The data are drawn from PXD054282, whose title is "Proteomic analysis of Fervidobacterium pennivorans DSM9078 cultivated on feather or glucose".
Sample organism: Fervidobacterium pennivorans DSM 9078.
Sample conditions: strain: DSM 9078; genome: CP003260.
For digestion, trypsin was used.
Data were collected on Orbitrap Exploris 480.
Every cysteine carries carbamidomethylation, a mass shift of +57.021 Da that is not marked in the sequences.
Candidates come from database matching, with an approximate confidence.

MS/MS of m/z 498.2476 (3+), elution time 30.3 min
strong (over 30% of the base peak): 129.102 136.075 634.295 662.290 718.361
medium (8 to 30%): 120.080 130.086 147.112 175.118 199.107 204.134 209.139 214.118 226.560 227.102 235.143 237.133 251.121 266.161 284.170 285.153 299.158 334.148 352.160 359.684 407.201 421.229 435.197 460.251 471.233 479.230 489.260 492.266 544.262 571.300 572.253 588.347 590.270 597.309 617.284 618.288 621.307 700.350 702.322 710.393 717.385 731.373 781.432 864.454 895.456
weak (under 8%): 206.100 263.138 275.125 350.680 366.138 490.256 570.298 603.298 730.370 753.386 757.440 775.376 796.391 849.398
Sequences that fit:
1. HVDFYIPEAHHK 99%
Elemental formula: C70H97N19O18 | Calculated monoisotopic mass: 1491.7259 Da | Share of listed intensity explained: 61% | Cleavages seen: 9 of 11 | Protein's organism: Fervidobacterium pennivorans | Measured neutral mass: 1491.721 Da | Residues whose order the peaks leave open: H1-V2, F4-Y5
Fragment annotation:
* 136.075 = imm Y
* 718.361 = y6
* 662.290 = b5
* 129.102 = y1-H2O
* 634.295 = a5
* 359.684 = y6++
* 147.112 = y1
* 237.133 = b2
* 120.080 = imm F
* 435.197 = int. PEAH
* 284.170 = y2
* 130.086 = y1-NH3
* 352.160 = b3
* 572.253 = int. PEAHH
* 492.266 = y4
* 209.139 = a2
* 621.307 = y5
* 266.161 = y2-H2O
* 700.350 = y6-H2O
* 227.102 = int. PE
* 199.107 = int. PE-CO
* 421.229 = y3
* 334.148 = b3-H2O
* 350.680 = y6-H2O++
* 275.125 = int. HH
* 603.298 = y5-H2O
* 775.376 = b6